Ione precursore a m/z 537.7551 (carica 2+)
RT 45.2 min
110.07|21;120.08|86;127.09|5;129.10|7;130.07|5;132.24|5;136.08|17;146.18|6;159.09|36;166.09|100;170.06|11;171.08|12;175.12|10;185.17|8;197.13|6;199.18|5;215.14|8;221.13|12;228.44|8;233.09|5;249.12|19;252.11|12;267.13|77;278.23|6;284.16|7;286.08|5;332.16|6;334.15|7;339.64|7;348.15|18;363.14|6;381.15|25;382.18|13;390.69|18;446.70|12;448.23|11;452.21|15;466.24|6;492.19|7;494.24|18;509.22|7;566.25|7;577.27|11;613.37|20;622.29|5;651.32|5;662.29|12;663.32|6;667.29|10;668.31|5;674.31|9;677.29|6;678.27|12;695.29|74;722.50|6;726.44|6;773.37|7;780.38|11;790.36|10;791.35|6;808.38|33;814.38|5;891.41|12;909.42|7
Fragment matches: 166.09 = y1 | 267.13 = y2 | 452.21 = b3 | 566.25 = b4 | 695.29 = b5 | 348.15 = b5^2 | 808.38 = b6 | 909.42 = b7 | 249.12 = y2-H2O | 678.27 = b5-NH3 | 339.64 = b5-NH3^2 | 790.36 = b6-H2O | 791.35 = b6-NH3 | 891.41 = b7-H2O | 446.70 = b7-NH3^2 | 780.38 = a6 | 197.13 = int. IT-H2O | 215.14 = int. IT | 252.11 = int. HN | 363.14 = int. HNE-H2O | 381.15 = int. HNE | 494.24 = int. HNEI | 110.07 = Imm-H | 120.08 = Imm-F | 159.09 = Imm-W
Candidate: WQHNEITF
Match probability: 98%
Modified residues: none | Elemental formula: C50H67N13O14 | Calculated monoisotopic mass: 1073.4930 Da | Precursor mass error: +2.4 ppm | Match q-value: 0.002 | Measured neutral mass: 1073.496 Da | Cleavage: one end was not made by the enzyme

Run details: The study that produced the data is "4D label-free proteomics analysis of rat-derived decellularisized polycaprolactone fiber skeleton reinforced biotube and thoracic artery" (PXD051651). Sample from Rattus norvegicus. Decellularized scaffolds trypsin-digested; peptides separated on EASY-nLC 1000 nano-UHPLC, NSI ionization, analysed label-free (4D) on Orbitrap Exploris 480. Experimental condition: material: decellularized polycaprolactone fiber reinforced biotube. Digestion of the proteins employed trypsin. Fragment ions were generated by HCD.